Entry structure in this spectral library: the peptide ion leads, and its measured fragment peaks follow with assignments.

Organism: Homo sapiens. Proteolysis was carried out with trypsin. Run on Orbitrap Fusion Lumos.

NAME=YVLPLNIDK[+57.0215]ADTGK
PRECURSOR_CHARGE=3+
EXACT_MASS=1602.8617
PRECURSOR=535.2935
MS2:
136.08|0.70 = imm(Y),
147.11|0.06 = y1,
175.12|0.07,
183.15|0.21 = internal LP-CO,
185.16|0.13 = internal VL-CO,
187.14|0.04,
204.13|0.07 = y2,
207.11|0.07,
211.14|0.16 = internal LP,
213.16|0.07 = internal VL,
215.14|0.27,
223.16|0.09,
235.14|0.92 = a2,
243.13|0.19,
251.15|0.18,
263.14|0.52 = b2,
305.18|0.19 = y3,
325.19|0.12 = internal PLN,
354.16|0.10,
372.17|0.44,
410.22|0.07 = y11^3,
418.74|0.24,
420.20|0.06 = y4,
427.73|0.08,
438.27|0.06 = internal LPLN,
455.22|0.04,
457.25|0.05,
484.33|0.31,
485.25|0.14,
491.24|0.05 = y5,
509.27|0.03,
509.76|0.08 = y9^2,
523.26|0.04,
527.27|0.04,
553.30|0.04 = internal PLNID,
566.31|0.11 = y10^2,
571.32|0.14,
586.33|1.00,
597.41|0.09,
605.82|0.06 = y11-H2O^2,
614.83|0.84 = y11^2,
620.31|0.11,
642.36|0.08,
663.38|0.03,
671.37|0.41 = y12^2,
676.36|0.11 = y6,
698.46|0.16,
699.42|0.37,
755.44|0.03,
791.39|0.20 = y7,
809.48|0.04,
827.50|0.41,
836.47|0.09,
854.45|0.08,
856.49|0.17,
904.47|0.14 = y8,
924.48|0.07,
956.54|0.11,
1001.49|0.05 = y9-NH3,
1018.51|0.30 = y9,
1037.56|0.06,
1131.60|0.15 = y10,
1132.58|0.05,
1228.65|0.05 = y11
Assignment confidence: 90%